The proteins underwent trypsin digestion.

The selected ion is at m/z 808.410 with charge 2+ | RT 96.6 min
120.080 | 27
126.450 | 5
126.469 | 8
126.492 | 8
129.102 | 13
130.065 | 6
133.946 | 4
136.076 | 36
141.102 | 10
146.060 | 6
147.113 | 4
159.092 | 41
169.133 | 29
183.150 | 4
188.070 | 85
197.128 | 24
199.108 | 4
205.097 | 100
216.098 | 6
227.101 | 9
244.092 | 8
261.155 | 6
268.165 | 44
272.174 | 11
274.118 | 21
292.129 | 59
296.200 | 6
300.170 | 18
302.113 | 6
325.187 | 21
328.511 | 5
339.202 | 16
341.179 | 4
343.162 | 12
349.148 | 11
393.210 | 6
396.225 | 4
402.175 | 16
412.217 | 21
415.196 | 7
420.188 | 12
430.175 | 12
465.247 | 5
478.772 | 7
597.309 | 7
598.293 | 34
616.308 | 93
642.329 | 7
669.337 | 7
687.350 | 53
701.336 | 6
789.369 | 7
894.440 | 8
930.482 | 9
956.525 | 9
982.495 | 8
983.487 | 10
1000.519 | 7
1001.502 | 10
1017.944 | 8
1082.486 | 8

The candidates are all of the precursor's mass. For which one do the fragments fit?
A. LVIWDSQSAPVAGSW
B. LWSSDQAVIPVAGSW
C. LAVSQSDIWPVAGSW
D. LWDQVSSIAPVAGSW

D = LWDQVSSIAPVAGSW. The b and y ions that match come to 7 for A, 7 for B, 7 for C and 10 for D.

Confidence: confident, 99%
Ion assignments: 159.092 is imm. W; 169.133 is internal-PV-CO; 197.128 is internal-PV; 205.097 is y1; 216.098 is internal-AGS; 244.092 is internal-DQ; 268.165 is internal-APV; 272.174 is a2; 274.118 is y2-H2O; 292.129 is y2; 300.170 is b2; 302.113 is internal-WD; 325.187 is internal-PVAG; 339.202 is internal-APVA; 343.162 is internal-DQV; 349.148 is y3; 402.175 is y4-H2O; 412.217 is internal-PVAGS; 415.196 is b3; 420.188 is y4; 430.175 is internal-WDQ; 598.293 is y6-H2O; 616.308 is y6; 642.329 is b5; 669.337 is y7-H2O; 687.350 is y7; 982.495 is b9-H2O; 983.487 is b9-NH3; 1000.519 is b9